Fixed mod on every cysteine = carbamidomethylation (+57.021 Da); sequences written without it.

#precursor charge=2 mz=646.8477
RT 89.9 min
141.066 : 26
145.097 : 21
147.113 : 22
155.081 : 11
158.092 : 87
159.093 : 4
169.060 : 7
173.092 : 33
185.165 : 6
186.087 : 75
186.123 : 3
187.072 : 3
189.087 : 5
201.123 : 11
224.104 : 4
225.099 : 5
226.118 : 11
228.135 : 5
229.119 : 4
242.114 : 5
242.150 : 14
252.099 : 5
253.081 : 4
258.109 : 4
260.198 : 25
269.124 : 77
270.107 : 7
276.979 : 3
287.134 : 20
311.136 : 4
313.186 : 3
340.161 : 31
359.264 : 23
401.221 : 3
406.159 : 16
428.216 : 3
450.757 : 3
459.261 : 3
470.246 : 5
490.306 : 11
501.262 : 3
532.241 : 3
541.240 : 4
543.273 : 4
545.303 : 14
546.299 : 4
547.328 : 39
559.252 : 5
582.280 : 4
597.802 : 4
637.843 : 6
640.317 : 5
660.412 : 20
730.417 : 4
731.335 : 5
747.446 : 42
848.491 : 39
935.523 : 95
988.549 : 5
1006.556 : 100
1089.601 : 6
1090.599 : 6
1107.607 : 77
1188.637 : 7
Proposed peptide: NATASTSLGMVLK
Confidence: 0.99
Mods: none
Precursor error: +0.2 ppm
Matched intensity: 83%
Bond coverage: 11 of 12
From protein: VWFA domain-containing protein (B9G79_15300, A0A1Z3NBI4)
Protein positions: 134-146
Taxon: Bdellovibrio bacteriovorus
Order not fixed by the main ion series: N1-A2
Ion assignments:
* 147.113 = y1
* 260.198 = y2
* 359.264 = y3
* 490.306 = y4
* 547.328 = y5
* 660.412 = y6
* 747.446 = y7
* 848.491 = y8
* 935.523 = y9
* 1006.556 = y10
* 1107.607 = y11
* 186.087 = b2
* 287.134 = b3
* 730.417 = y7-NH3
* 459.261 = y9-H2O++
* 988.549 = y10-H2O
* 1089.601 = y11-H2O
* 545.303 = y11-H2O++
* 169.060 = b2-NH3
* 269.124 = b3-H2O
* 270.107 = b3-NH3
* 340.161 = b4-H2O
* 158.092 = a2
* 637.843 = p-H2O++
* 145.097 = internal AT-CO
* 155.081 = internal AT-H2O
* 173.092 = internal AT
* 189.087 = internal ST
* 201.123 = internal SL
* 401.221 = internal LGMV
* 1090.599 = y11-H2O isotope

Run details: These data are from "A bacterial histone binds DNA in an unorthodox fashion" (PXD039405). Recorded for this sample: organism: Bdellovibrio bacteriovorus; material: cells; extract: whole cell extract; method: Q Exactive, HCD, 120 min gradient. Proteolytic enzyme: trypsin. Fragmentation used: HCD.